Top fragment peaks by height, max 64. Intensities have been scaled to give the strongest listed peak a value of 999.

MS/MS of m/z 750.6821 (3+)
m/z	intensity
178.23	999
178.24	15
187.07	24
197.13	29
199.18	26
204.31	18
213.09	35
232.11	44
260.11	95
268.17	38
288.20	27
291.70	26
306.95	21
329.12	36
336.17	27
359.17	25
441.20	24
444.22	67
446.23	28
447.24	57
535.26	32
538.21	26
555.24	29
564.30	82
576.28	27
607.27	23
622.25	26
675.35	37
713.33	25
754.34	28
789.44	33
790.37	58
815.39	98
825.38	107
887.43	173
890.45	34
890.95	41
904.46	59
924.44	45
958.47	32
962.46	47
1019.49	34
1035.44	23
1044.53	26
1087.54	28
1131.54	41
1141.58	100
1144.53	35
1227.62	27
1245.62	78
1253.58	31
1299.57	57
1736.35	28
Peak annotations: 447.24: y3 +NWK; 576.28: y4 +E; 675.35: y5 +V; 790.37: y6 +D; 887.43: y7 +P; 444.22: y7++; 958.47: y8 +A; 1144.53: y10 +GE; 815.39: b8; 962.46: b9 +F; 1019.49: b10 +G; 555.24: int(PDVEN)
Assignment: (cam)-KPGSGTTEFGSGEAPDVENWK [50%]; K(cam)PGSGTTEFGSGEAPDVENWK [10%]; other [40%]

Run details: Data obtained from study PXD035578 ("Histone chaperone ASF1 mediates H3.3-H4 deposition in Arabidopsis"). The specimen is from Arabidopsis thaliana. Conditions of this sample: strain: Col-0; method: IP-MS, 140 min gradient, Orbitrap. The enzyme used for digestion was trypsin. Ions fragmented via HCD.